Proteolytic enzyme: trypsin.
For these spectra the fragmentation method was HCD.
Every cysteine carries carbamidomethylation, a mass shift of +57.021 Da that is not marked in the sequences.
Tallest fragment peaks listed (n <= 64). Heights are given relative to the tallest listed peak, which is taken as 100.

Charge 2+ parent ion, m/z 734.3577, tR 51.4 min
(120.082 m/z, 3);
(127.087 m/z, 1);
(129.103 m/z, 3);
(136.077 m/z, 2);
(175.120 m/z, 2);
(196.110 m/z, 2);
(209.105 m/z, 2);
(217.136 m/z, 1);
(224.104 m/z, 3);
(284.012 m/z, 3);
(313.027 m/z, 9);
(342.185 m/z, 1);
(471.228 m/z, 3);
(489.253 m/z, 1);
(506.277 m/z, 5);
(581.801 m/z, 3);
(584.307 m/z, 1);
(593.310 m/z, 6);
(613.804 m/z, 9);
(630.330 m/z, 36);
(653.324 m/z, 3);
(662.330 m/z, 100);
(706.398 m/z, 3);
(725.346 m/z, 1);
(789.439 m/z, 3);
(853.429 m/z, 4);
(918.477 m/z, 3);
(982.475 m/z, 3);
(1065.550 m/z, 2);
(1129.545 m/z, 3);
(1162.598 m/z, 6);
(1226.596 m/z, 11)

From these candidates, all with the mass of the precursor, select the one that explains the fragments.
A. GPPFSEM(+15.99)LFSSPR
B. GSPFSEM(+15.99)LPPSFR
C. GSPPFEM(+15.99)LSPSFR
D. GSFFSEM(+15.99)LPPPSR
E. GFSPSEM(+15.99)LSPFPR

C, GSPPFEM(+15.99)LSPSFR. A count of matched b and y ions gives 5 for A, 5 for B, 10 for C, 2 for D and 1 for E.

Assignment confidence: confident
Labelled peaks:
175.120 y1
506.277 y4
593.310 y5
706.398 y6
853.429 y7
982.475 y8
1129.545 y9
1226.596 y10
613.804 y10 2+
662.330 y11 2+
489.253 y4-NH3
918.477 y8-CH4SO
1065.550 y9-CH4SO
1162.598 y10-CH4SO
581.801 y10-CH4SO 2+
630.330 y11-CH4SO 2+
653.324 y11-H2O 2+
224.104 b3-H2O
725.346 precursor-H2O 2+
342.185 int(PPF)
471.228 int(PPFE)
120.082 imm F